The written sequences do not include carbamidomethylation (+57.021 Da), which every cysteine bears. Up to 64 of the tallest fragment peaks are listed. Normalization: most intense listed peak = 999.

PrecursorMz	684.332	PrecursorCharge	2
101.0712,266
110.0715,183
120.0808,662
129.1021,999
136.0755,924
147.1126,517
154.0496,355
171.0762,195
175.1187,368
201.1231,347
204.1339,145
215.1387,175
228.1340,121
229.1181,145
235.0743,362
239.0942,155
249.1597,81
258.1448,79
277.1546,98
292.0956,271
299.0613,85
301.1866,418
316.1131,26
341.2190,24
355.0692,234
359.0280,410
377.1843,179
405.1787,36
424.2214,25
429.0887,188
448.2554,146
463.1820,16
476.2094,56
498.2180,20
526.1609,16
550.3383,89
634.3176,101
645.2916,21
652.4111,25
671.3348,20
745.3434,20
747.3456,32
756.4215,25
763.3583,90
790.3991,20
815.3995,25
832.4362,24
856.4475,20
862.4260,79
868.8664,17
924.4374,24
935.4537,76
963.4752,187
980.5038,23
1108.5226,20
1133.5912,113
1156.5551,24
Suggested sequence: SM[+15.9949]GITVEGEFPGK - 0.99
Monoisotopic mass: 1366.6439 Da; Explained intensity: 49%; Bonds covered: 10 of 12; Stretches of unproven order: S1-M2, G8-E9
Interpreted peaks:
ion	m/z
y1-H2O	129.1021
F immonium	120.0808
y1	147.1126
y3	301.1866
b2	235.0743
b3	292.0956
b2-CH4SO	171.0762
y9	963.4752
a4	377.1843
y4	448.2554
y2	204.1339
y11	1133.5912
y6	634.3176
y7	763.3583
y8	862.4260
b4	405.1787
int(EGE)	316.1131
y7-H2O	745.3434
int(EGEF)	463.1820

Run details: The digestion used trypsin. The peptides were measured on Q Exactive HF.